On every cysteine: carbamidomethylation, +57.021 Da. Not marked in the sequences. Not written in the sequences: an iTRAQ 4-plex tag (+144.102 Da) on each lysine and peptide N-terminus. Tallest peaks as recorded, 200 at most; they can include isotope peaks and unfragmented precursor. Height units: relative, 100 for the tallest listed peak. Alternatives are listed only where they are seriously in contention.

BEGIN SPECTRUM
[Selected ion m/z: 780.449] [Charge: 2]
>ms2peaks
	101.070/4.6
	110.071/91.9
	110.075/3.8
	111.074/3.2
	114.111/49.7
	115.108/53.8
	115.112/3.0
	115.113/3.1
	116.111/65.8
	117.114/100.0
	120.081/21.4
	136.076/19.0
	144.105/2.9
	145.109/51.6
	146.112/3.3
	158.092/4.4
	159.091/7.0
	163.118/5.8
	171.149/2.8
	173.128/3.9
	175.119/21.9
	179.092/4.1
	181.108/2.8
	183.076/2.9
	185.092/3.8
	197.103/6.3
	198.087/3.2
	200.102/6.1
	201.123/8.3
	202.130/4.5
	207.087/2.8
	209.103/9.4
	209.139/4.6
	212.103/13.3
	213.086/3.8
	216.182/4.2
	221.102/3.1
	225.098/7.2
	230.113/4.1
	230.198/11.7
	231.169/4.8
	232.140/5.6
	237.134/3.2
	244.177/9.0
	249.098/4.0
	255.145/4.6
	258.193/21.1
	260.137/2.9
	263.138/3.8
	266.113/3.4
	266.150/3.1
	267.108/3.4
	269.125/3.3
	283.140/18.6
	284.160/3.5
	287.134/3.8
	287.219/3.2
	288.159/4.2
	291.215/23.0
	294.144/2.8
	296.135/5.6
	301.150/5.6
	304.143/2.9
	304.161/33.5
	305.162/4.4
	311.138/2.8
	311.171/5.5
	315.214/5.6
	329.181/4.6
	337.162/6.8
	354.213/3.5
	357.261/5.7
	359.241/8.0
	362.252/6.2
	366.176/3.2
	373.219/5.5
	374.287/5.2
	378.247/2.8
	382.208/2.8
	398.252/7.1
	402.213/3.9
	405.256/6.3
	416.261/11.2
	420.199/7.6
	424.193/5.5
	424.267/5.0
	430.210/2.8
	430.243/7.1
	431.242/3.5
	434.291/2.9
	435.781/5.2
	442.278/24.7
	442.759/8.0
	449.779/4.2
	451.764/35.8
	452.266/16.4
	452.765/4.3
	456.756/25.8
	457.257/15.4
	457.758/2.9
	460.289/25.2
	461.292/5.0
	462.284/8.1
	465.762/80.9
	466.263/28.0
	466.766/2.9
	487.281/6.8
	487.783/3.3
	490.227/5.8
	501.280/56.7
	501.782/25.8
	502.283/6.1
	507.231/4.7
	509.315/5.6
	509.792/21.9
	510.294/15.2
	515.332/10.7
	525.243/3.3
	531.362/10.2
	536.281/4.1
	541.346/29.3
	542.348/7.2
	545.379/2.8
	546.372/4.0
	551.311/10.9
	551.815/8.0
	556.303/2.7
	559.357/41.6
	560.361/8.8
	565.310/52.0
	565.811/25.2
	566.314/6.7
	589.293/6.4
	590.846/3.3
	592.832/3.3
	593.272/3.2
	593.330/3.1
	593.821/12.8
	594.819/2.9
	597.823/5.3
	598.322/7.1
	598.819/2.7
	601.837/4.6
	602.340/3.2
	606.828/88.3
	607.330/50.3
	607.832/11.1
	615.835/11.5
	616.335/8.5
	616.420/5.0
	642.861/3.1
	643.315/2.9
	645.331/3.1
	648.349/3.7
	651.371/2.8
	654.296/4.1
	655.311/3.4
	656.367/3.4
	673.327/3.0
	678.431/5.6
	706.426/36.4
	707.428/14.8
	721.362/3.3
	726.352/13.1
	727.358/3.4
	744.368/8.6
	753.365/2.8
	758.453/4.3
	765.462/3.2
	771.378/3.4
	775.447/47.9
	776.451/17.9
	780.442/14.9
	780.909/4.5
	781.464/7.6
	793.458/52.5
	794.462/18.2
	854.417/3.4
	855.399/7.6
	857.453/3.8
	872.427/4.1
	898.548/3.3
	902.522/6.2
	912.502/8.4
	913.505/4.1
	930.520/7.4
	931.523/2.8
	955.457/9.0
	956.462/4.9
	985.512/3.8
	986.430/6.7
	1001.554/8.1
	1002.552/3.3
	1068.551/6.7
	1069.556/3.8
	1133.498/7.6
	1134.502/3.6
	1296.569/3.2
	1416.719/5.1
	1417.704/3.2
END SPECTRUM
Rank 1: ITTVFSHAQTVVL, probability 99%
Modified residues: only the fixed ones
Chemical formula: C69[13C]3H118N17[15N]O20
Explained intensity: 67%
Cleavages seen: 11 of 12
Measured neutral mass: 1558.883 Da
Cleavage: one end was not made by the enzyme
Residues the ladder does not order: V12-L13
Ion assignments: 101.07 -> imm(Q), 110.07 -> imm(H), 111.07 -> imm(H) M+1, 114.11 -> reporter, 115.11 -> reporter, 115.11 -> reporter, 115.11 -> reporter, 116.11 -> reporter, 117.11 -> reporter, 120.08 -> imm(F), 145.11 -> whole tag, 146.11 -> whole tag M+1, 173.13 -> internal TV-CO, 181.11 -> internal HA-CO, 197.10 -> internal SH-CO, 200.10 -> internal AQ, 201.12 -> internal TV, 207.09 -> internal SH-H2O, 209.10 -> internal HA, 212.10 -> internal QT-H2O, 225.10 -> internal SH, 230.11 -> internal QT, 230.20 -> a1, 231.17 -> y2, 258.19 -> b1, 283.14 -> internal AQT-H2O, 296.14 -> internal SHA, 301.15 -> internal AQT, 311.17 -> internal QTV-H2O, 329.18 -> internal QTV, 337.16 -> internal HAQ, 359.24 -> b2, 424.19 -> internal SHAQ, 442.28 -> b3-H2O, 456.76 -> b7-H2O 2+, 457.26 -> b7-H2O 2+ M+1, 457.76 -> b7-H2O 2+ M+2, 460.29 -> b3, 461.29 -> b3 M+1, 465.76 -> b7 2+, 466.26 -> b7 2+ M+1, 466.77 -> b7 2+ M+2, 501.28 -> b8 2+, 501.78 -> b8 2+ M+1, 502.28 -> b8 2+ M+2, 531.36 -> a4, 541.35 -> b4-H2O, 542.35 -> b4-H2O M+1, 556.30 -> b9-H2O 2+, 559.36 -> b4, 560.36 -> b4 M+1, 565.31 -> b9 2+, 565.81 -> b9 2+ M+1, 566.31 -> b9 2+ M+2, 606.83 -> b10-H2O 2+, 607.33 -> b10-H2O 2+ M+1, 607.83 -> b10-H2O 2+ M+2, 615.84 -> b10 2+, 616.34 -> b10 2+ M+1, 656.37 -> b11-H2O 2+, 678.43 -> a5, 706.43 -> b5, 707.43 -> b5 M+1, 765.46 -> a6, 775.45 -> b6-H2O, 776.45 -> b6-H2O M+1, 793.46 -> b6, 794.46 -> b6 M+1, 902.52 -> a7, 912.50 -> b7-H2O, 913.51 -> b7-H2O M+1, 930.52 -> b7, 931.52 -> b7 M+1, 1001.55 -> b8, 1002.55 -> b8 M+1

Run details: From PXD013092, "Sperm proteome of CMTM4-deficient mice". The sample under study is from Mus musculus. The sample: material: sperm; itraq mix: Cmtm4 knockout and wild type. Proteins were subjected to digestion with trypsin. MS/MS acquired on Q Exactive.